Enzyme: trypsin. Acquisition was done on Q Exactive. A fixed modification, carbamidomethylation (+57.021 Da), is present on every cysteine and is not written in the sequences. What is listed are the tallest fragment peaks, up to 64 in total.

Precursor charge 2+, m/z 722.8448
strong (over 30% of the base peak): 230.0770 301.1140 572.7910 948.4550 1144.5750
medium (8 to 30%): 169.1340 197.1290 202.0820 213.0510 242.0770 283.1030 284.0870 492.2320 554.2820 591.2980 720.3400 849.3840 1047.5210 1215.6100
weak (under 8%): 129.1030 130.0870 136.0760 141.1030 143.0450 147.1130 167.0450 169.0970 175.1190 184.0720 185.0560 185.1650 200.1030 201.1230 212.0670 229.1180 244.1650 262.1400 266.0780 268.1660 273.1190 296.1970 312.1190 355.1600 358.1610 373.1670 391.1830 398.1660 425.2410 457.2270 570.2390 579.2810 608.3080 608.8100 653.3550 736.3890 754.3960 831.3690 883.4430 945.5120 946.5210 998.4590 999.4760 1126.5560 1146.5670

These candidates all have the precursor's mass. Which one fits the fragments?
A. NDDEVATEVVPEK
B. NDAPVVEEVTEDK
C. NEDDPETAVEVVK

Option B. Totals of matched b and y ions: 4 for A, 16 for B and 1 for C.

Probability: 0.99
Matched peaks: b2 (230.0770); y10 (1144.5750); b3 (301.1140); y8 (948.4550); y10^2 (572.7910); y7 (849.3840); int(PV-CO) (169.1340); int(PV) (197.1290); b3-NH3 (284.0870); y6 (720.3400); a2 (202.0820); y4 (492.2320); y9 (1047.5210); y11 (1215.6100); b2-NH3 (213.0510); b3-H2O (283.1030); y5 (591.2980); int(PVVEE) (554.2820); int(PVV) (296.1970); y1-H2O (129.1030); int(PVVEEV) (653.3550); y2 (262.1400); int(VE) (229.1180); int(PVVE) (425.2410); int(AP) (169.0970); y1 (147.1130); b4 (398.1660); int(VEE) (358.1610); b2-H2O (212.0670); int(VVEE) (457.2270); y11^2 M+1 (608.8100); int(APV) (268.1660); y3 (391.1830); int(VT) (201.1230); y1-NH3 (130.0870); y11^2 (608.3080); y10-H2O (1126.5560); y7-H2O (831.3690); a3 (273.1190); int(AP-CO) (141.1030); b6-NH3 (579.2810)